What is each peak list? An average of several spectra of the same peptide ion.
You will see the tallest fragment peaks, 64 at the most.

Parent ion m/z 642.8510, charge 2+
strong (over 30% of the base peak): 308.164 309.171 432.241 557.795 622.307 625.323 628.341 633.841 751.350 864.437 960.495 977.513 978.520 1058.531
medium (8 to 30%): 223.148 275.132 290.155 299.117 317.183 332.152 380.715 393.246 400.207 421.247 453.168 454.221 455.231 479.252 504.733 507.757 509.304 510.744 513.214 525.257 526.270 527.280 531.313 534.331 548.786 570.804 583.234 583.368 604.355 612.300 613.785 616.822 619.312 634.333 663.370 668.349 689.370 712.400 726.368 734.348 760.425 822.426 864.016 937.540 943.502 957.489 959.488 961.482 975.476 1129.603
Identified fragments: y4 = 454.221, y5 = 525.257, y6 = 622.307, y7 = 751.350, y8 = 864.437, y9 = 977.513, y10^2 = 557.795, b3 = 308.164, b4 = 421.247, b5 = 534.331, b6 = 663.370, b7 = 760.425, b7^2 = 380.715, y9-18 = 959.488, y9-17 = 960.495, y10-18^2 = 548.786, b3-18 = 290.155, b10-18 = 957.489, b10-18^2 = 479.252, parent-18^2 = 633.841, parent-17^2 = 634.333, y9 iso1 = 978.520
Sequence: GLHILEPASGYK
Conf.: very high
Modified residues: none
Molecular formula: C59H93N15O17
Explained intensity: 52%
Bonds covered: 7 of 11
Order not shown by the fragments: G1-L2, S9-K12

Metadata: The sample is from Zea mays. Fragmentation: CID.